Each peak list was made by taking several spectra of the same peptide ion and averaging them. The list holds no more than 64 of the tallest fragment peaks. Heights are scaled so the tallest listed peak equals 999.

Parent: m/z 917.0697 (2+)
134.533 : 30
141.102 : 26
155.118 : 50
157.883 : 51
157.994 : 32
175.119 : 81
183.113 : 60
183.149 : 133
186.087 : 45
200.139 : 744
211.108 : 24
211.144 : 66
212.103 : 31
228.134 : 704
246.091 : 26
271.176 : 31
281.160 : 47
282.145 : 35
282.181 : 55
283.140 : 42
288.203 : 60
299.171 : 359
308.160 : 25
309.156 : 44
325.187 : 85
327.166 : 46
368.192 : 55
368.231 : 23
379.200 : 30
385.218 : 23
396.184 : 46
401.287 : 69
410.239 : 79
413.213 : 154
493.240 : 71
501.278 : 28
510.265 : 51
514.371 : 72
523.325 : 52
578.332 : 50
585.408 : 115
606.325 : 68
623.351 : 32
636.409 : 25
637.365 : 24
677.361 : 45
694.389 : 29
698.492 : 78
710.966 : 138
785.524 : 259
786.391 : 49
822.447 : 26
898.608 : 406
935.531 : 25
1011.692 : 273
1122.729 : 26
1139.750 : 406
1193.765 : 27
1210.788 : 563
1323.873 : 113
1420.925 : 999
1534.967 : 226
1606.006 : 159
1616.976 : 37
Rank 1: NIANPIAQILSLALLLR, 99%
PTMs: none | Calculated monoisotopic mass: 1832.1248 Da | Intensity explained: 91% | Taxon: Escherichia coli | Order not fixed by the main ion series: N1-I2
Annotation: y1 175.119, y2 288.203, y3 401.287, y4 514.371, y5 585.408, y6 698.492, y7 785.524, y8 898.608, y9 1011.692, y10 1139.750, y11 1210.788, y12 1323.873, y13 1420.925, y13²⁺ 710.966, y14 1534.967, y15 1606.006, b2 228.134, b3 299.171, b4 413.213, b5 510.265, b6 623.351, b7 694.389, b8 822.447, b9 935.531, y10-NH3 1122.729, y11-NH3 1193.765, b2-NH3 211.108, b3-H2O 281.160, b3-NH3 282.145, b4-NH3 396.184, b5-NH3 493.240, b6-NH3 606.325, b7-NH3 677.361, a2 200.139, a3 271.176, a4 385.218, int PI-CO 183.149, int AN 186.087, int PI 211.144, int NP 212.103, int PIA 282.181, int ANP 283.140, int NPI 325.187, int PIAQ 410.239, int PIAQI 523.325, int PIAQIL 636.409

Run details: The sample was obtained from Escherichia coli. Fragmentation method: HCD.